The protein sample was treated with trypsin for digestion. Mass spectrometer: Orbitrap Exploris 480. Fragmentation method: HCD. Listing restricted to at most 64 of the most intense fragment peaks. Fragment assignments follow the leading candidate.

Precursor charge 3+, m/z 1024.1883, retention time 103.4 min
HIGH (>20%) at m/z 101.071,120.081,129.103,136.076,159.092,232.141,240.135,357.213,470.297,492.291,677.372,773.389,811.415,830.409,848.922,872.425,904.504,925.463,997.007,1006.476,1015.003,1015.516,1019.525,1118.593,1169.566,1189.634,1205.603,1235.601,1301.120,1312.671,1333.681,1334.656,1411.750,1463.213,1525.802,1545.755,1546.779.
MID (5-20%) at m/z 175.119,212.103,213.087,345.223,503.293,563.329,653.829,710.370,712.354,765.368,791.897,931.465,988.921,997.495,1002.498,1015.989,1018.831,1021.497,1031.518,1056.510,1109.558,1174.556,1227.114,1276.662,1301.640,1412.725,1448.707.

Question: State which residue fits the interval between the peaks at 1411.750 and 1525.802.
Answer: Measured gap 114.052 versus residue mass 114.043: a match to asparagine (N).

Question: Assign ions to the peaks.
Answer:
| m/z | ion |
|---|---|
| 773.389 | y15^2 |
| 1019.525 | y9 |
| 120.081 | immonium F |
| 1545.755 | y15 |
| 1118.593 | y10 |
| 1525.802 | b14 |
| 1189.634 | y11 |
| 904.504 | y8 |
| 1333.681 | y13 |
| 1411.750 | b13 |
| 1301.120 | y24^2 |
| 1312.671 | b12 |
| 232.141 | y2 |
| 240.135 | b3-H2O |
| 830.409 | y16^2 |
| 677.372 | y6 |
| 492.291 | y4 |
| 357.213 | b4 |
| 1235.601 | y23^2 |
| 470.297 | b5 |
| 213.087 | PD internal |
| 563.329 | y5 |
| 1056.510 | y20-H2O^2 |
| 1002.498 | y9-NH3 |
| 175.119 | y1 |
| 345.223 | y3 |
| 1276.662 | y12 |
| 1227.114 | y23-NH3^2 |
| 212.103 | NP internal |
| 712.354 | PKN[+0.9840]ELE internal |
| 1448.707 | y14 |

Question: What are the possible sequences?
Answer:
* GTVVLMPKN[+0.9840]ELEVNPDGSAVDNLNAFLGR, probability 90%

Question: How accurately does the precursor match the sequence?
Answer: The theoretical m/z is 1024.1886, which gives an error of -0.3 ppm.